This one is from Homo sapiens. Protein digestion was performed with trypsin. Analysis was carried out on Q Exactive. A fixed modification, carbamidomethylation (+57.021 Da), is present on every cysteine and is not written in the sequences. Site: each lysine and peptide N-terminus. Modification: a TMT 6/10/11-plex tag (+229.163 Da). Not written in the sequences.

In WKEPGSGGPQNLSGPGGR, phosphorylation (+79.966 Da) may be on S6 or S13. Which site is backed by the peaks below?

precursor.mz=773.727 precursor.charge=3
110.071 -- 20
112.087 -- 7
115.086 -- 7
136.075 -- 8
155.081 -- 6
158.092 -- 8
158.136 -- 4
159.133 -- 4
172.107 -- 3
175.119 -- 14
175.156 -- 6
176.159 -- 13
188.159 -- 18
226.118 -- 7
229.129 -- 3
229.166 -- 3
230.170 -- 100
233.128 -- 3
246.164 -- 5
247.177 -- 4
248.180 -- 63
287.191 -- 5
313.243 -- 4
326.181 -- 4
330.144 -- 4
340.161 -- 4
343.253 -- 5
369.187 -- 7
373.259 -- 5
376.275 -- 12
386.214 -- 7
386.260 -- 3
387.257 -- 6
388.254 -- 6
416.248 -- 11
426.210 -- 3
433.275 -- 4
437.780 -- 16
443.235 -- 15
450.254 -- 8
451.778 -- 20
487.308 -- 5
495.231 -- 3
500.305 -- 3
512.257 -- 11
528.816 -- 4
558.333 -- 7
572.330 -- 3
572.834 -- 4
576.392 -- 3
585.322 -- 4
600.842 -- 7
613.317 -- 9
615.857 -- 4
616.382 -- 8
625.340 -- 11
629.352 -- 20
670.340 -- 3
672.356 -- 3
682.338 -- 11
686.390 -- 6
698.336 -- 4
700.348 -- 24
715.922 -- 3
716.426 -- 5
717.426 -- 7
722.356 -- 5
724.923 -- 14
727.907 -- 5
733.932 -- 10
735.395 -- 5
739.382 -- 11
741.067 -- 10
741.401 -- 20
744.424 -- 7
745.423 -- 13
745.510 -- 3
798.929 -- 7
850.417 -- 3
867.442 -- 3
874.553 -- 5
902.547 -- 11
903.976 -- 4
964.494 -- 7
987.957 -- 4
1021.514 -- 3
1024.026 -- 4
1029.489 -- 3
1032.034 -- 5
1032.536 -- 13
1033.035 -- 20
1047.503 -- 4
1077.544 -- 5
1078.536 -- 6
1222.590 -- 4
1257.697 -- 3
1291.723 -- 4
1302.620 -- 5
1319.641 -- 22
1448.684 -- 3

The ion evidence from b7(2+) at 600.842, b8(2+) at 629.352 and b11(2+) at 798.929 matches a modified S13 and not a modification on S6. The modified residue is S13: WKEPGSGGPQNLS[Phospho]GPGGR.

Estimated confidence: high
Labelled peaks:
230.17 → tag ion
1319.64 → y15-H3PO4
629.35 → b8(2+)
451.78 → b3(2+)
741.40 → precursor-H3PO4(3+) M+1
443.24 → y5
175.12 → y1
902.55 → b3
416.25 → b1
512.26 → y6-H3PO4
625.34 → y7-H3PO4
739.38 → y8-H3PO4
741.07 → precursor-H3PO4(3+)
158.09 → y1-NH3
798.93 → b11(2+)
964.49 → y10-H3PO4
600.84 → b7(2+)
369.19 → y4-NH3
112.09 → imm(R-NH3)
386.21 → y4
388.25 → a1
1078.54 → y12-H3PO4
387.26 → b2(2+)
874.55 → a3
340.16 → internal PQN
1222.59 → y14-H3PO4
572.83 → b6(2+) M+1
528.82 → b5(2+)
1448.68 → y16-H3PO4
1021.51 → y11-H3PO4
426.21 → y5-NH3
745.51 → a2
500.31 → b4(2+)
867.44 → y9-H3PO4
1257.70 → b8
572.33 → b6(2+)